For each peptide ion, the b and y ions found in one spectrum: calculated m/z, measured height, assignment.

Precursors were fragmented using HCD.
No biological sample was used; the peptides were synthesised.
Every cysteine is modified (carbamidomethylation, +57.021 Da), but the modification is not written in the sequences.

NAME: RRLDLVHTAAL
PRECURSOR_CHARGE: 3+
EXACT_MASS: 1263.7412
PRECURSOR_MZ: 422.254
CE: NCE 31
445.770=100 "b7++"
377.240=65 "b6++"
132.102=55 "y1"
271.164=31 "b4++"
531.812=24 "b9++"
203.139=21 "y2"
753.473=11 "b6"
496.293=10 "b8++"
567.331=10 "b10++"
327.706=9 "b5++"
541.320=9 "b4"

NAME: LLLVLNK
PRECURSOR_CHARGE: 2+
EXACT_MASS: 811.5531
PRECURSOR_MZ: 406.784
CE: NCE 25
586.392=100 "y5"
227.175=47 "b2"
374.240=23 "y3"
473.308=22 "y4"
699.476=17 "y6"
261.156=15 "y2"
340.259=6 "b3"
147.113=3 "y1"
293.700=3 "y5++"
350.242=2 "y6++"
439.328=1 "b4"

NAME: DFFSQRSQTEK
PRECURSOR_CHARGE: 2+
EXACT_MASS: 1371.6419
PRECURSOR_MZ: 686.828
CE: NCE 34
263.103=100 "b2"
963.485=87 "y8"
147.113=85 "y1"
629.315=73 "y10++"
555.781=70 "y9++"
1110.554=58 "y9"
377.203=38 "y3"
276.155=32 "y2"
1226.544=32 "b10"
996.453=27 "b8"
482.246=23 "y8++"
876.453=23 "y7"
748.395=20 "y6"
1097.501=19 "b9"
410.171=18 "b3"
781.363=15 "b6"
592.294=14 "y5"
868.395=11 "b7"
497.203=5 "b4"
505.262=4 "y4"
549.254=4 "b9++"
438.730=3 "y7++"
498.730=2 "b8++"

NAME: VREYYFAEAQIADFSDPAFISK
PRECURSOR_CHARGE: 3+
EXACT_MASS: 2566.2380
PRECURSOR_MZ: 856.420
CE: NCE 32
662.387=100 "y6"
1058.494=74 "b8"
1257.590=68 "b10"
1197.579=48 "y11"
929.452=47 "b7"
858.414=38 "b6"
1126.542=35 "y10"
1129.531=33 "b9"
234.145=32 "y2"
529.751=28 "b8++"
864.446=27 "y8"
711.346=24 "b5"
347.229=22 "y3"
1011.515=21 "y9"
494.297=16 "y4"
565.269=16 "b9++"
777.414=14 "y7"
465.229=13 "b7++"
1310.663=12 "y12"
147.113=8 "y1"
429.711=8 "b6++"
548.283=6 "b4"
685.841=6 "b11++"
1556.738=5 "b13"
1370.674=3 "b11"
256.177=2 "b2"
385.219=2 "b3"
629.299=2 "b10++"

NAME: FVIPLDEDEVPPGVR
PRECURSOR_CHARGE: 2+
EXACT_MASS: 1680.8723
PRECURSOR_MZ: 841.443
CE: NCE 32
1322.659=100 "y12"
525.314=87 "y5"
247.144=62 "b2"
661.833=49 "y12++"
1112.522=38 "y10"
997.495=18 "y9"
868.452=17 "y8"
753.425=16 "y7"
624.383=14 "y6"
718.375=14 "y13++"
1225.606=14 "y11"
175.119=7 "y1"
428.262=6 "y4"
1435.743=6 "y13"
360.228=5 "b3"
457.281=2 "b4"
1507.768=2 "b14"
1157.573=1 "b10"